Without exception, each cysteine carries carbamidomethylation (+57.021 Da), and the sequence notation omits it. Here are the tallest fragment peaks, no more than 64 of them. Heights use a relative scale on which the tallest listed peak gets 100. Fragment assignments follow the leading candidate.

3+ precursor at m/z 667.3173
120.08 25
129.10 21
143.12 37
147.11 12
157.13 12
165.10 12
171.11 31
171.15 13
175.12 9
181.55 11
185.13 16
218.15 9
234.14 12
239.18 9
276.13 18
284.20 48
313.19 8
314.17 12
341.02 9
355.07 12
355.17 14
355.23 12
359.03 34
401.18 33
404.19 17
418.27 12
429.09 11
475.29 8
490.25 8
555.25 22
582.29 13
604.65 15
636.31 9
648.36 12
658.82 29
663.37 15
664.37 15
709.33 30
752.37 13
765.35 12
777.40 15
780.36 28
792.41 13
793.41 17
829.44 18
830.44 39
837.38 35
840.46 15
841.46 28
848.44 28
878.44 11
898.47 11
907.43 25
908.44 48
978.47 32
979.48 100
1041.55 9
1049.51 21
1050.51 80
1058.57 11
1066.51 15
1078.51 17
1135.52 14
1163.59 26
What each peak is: y1 +K at 147.11, y2 +S at 234.14, y4 +AL at 418.27, y6 +TE at 648.36, y7 +E at 777.40, y8 +A at 848.44, y9 +M at 979.48, y10 +S at 1066.51, y11(2+) +P at 582.29, b3 +RED at 401.18, b5 +PG at 555.25, b7 +PG at 709.33, b7(2+) at 355.17, b8 +A at 780.36, b9 +G at 837.38, y1-H2O at 129.10, a8 at 752.37, int. EAL at 314.17
Proposed peptides:
1) REDPGPGAGPSMAETEALSK (confidence 0.99)
PTMs: none; Molecular formula: C82H134N24O32S; Precursor mass error: -0.8 ppm; Share of listed intensity explained: 32%; From protein: Isoform 3 of Protein HTATIP2 (HTATIP2, Q9BUP3-3); Location: 24-43; Taxon: Homo sapiens; Precursor neutral mass: 1998.930 Da
Apparently also in the isolation window: GILAADESTGSIAK [z=2] - b2 at 171.11, y2 at 218.15, b3 at 284.20, b4 at 355.23, y5 at 475.29, y7 at 663.37, y8 at 792.41, y9 at 907.43, y10 at 978.47, y11 at 1049.51

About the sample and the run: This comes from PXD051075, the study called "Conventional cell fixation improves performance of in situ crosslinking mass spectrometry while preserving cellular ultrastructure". The study's record names Escherichia coli and Homo sapiens. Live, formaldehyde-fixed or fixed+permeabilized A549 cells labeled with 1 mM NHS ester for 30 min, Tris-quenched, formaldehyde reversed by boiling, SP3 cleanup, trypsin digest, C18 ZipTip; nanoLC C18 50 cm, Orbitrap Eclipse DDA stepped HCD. Sample conditions: strain: A549; material: cells; treatment: no fixation; dose: 1 mM labeling reagent; time: 30 min labeling; medium: Ham's F-12K with 10% FBS. The peptides result from digestion with trypsin. These are HCD spectra acquired on Orbitrap Eclipse.